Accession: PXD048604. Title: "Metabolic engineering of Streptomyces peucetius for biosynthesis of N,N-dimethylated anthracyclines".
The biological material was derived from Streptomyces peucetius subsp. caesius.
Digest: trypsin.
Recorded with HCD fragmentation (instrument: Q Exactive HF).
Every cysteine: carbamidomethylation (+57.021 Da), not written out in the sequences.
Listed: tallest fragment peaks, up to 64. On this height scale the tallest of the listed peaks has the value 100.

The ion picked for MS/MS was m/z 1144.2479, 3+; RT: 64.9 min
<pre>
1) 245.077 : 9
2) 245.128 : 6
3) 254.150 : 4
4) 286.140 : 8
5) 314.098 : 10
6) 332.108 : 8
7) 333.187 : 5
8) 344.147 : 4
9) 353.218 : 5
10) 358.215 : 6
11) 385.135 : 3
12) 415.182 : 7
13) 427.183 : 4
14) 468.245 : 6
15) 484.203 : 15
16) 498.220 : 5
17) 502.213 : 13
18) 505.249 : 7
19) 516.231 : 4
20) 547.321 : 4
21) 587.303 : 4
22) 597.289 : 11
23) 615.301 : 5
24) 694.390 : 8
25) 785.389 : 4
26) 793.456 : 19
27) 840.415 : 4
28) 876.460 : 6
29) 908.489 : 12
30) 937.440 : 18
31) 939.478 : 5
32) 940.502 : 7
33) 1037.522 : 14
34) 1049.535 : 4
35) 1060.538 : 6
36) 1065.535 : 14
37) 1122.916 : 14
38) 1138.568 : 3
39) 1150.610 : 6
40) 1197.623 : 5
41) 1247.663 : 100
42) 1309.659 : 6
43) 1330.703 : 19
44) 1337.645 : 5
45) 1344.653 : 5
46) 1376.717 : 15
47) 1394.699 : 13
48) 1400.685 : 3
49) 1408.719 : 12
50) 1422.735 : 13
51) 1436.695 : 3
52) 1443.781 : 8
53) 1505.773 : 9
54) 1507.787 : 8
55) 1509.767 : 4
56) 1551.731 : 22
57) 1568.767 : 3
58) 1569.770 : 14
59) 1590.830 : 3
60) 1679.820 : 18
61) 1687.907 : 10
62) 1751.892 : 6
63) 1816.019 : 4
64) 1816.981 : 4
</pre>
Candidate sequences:
* AVDESIPQPERDVDKPFLM[Oxidation]PIEDVFTITGR, near certain
Formula: C152H240N38O50S
Bonds covered: 19 of 29
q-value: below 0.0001
From protein: Elongation factor Tu (tuf, A0ABY6ICY7)
Protein's organism: Streptomyces peucetius
Measured neutral mass: 3429.722 Da
Annotation: y(11) 1247.66, b(14) 1551.73, y(12)-CH4SO 1330.70, y(7) 793.46, b(15) 1679.82, y(24)-CH4SO²⁺ 1376.72, b(5)-H2O 484.20, prec-CH4SO³⁺ 1122.92, y(9) 1037.52, b(5) 502.21, y(12) 1394.70, y(8) 908.49, y(24)²⁺ 1408.72, b(6)-H2O 597.29, internal DES-H2O 314.10, y(15)-CH4SO 1687.91, internal DE 245.08, y(13)-CH4SO 1443.78, internal DES 332.11, y(13) 1507.79, y(6) 694.39, b(3) 286.14, y(16)²⁺ 940.50, internal PFLM[Oxidation] 505.25, b(4) 415.18, y(15)²⁺ 876.46, internal PF 245.13, y(15) 1751.89, y(10) 1150.61, internal PFL 358.22, b(12) 1337.65, b(6) 615.30, y(3) 333.19, b(21)²⁺ 1197.62, b(8) 840.42, y(5) 547.32, internal VDE 344.15, a(6) 587.30, b(13) 1436.70, prec-NH3³⁺ 1138.57